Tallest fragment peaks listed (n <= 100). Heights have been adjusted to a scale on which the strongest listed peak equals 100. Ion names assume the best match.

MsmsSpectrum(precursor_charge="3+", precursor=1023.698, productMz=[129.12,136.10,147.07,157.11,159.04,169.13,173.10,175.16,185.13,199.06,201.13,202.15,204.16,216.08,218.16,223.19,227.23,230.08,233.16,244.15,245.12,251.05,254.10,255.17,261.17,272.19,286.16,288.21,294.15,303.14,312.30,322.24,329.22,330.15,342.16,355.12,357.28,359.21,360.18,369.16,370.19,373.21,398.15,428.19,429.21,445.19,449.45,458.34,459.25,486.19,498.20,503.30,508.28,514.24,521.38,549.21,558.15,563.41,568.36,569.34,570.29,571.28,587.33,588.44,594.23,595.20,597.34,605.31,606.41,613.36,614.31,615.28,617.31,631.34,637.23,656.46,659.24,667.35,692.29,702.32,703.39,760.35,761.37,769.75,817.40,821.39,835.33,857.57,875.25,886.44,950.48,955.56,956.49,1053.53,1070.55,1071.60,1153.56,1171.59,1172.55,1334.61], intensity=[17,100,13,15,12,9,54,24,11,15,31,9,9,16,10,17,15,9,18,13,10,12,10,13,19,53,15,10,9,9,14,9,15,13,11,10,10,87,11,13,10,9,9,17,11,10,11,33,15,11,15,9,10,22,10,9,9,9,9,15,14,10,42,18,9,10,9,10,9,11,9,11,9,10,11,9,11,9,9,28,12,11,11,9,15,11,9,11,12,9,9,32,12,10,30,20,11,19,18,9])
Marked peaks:
- 175.16: y1
- 272.19: y2
- 359.21: y3
- 458.34: y4
- 587.33: y5
- 702.32: y6
- 817.40: y7
- 201.13: b2
- 288.21: b3
- 503.30: b5
- 157.11: y1-H2O
- 255.17: y2-NH3
- 342.16: y3-NH3
- 569.34: y5-H2O
- 886.44: y8-H3PO4
- 486.19: b5-NH3
- 761.37: b15-H3PO4++
- 173.10: a2
- 136.10: imm Y
- 360.18: y3 iso1
- 588.44: y5 iso1
- 703.39: y6 iso1
Top candidate: SISQSSTDS[Phospho]YSSAAS[Phospho]YTDSS[Phospho]DDEVSPR (20%); or SISQSS[Phospho]TDSYSSAAS[Phospho]YTDS[Phospho]SDDEVSPR (15%); or SISQSS[Phospho]TDSYSSAAS[Phospho]YTDSS[Phospho]DDEVSPR (15%); or SISQSSTDSYSS[Phospho]AAS[Phospho]YTDSS[Phospho]DDEVSPR (10%)
The site of the modification is ambiguous.

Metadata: In terms of species, the sample is from Mus musculus. Tandem mass spectra were obtained on Orbitrap Fusion Lumos. Fragments were measured at unit resolution, so match them within 0.5 m/z.